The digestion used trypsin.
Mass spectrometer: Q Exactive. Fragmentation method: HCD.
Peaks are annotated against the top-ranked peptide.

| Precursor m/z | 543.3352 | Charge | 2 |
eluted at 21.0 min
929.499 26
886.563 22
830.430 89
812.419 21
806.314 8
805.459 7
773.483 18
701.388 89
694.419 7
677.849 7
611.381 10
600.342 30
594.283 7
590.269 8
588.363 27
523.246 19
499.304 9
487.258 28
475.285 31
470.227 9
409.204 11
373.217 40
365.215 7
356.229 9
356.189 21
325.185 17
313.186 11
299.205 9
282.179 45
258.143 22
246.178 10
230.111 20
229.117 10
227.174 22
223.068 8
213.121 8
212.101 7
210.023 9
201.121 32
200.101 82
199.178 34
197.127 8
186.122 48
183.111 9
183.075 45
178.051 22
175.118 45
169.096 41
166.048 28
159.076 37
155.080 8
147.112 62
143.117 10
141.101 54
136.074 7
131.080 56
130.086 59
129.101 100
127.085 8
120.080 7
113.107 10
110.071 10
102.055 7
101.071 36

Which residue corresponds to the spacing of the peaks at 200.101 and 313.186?
The match is leucine or isoleucine (L/I): gap 113.085, residue mass 113.084.

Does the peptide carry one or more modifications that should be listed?
Yes, list carbamidomethylation on K4.

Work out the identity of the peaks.
147.112 y1+ +K, 246.178 y2+ +V, 475.285 y4+ +TQ, 588.363 y5+ +I, 773.483 y6+ +K(cam), 886.563 y7+ +L, 200.101 b2+ +AQ, 313.186 b3+ +L, 611.381 b5+ +K(cam)I, 129.101 y1-H2O+, 130.086 y1-NH3+, 356.229 y3-H2O+, 499.304 y8-NH3++, 183.075 b2-NH3+, 694.419 b6-H2O+, 101.071 immonium Q

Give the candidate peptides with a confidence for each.
* AQLK(cam)ITQVK (90%)